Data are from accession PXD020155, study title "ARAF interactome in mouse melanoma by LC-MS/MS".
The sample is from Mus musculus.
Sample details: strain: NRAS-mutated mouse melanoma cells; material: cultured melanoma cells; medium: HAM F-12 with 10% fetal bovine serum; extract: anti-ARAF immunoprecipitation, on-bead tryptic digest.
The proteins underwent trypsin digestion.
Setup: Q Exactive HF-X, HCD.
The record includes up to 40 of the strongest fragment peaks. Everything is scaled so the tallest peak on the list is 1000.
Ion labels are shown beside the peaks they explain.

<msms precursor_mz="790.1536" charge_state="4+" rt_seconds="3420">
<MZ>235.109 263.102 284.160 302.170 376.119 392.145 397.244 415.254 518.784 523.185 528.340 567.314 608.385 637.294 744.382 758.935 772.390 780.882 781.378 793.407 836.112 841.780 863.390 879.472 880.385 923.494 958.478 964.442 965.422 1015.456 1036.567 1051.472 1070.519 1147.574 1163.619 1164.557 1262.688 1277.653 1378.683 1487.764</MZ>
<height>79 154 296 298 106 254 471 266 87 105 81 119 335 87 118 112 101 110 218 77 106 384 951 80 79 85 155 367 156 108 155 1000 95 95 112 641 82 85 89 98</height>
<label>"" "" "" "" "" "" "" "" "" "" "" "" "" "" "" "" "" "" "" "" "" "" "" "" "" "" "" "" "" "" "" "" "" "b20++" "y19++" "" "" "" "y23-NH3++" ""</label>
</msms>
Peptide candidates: {"NGNVANYVETEQLIHVHHHTLSFIQTR": 0.60}
Measured neutral mass: 3156.585 Da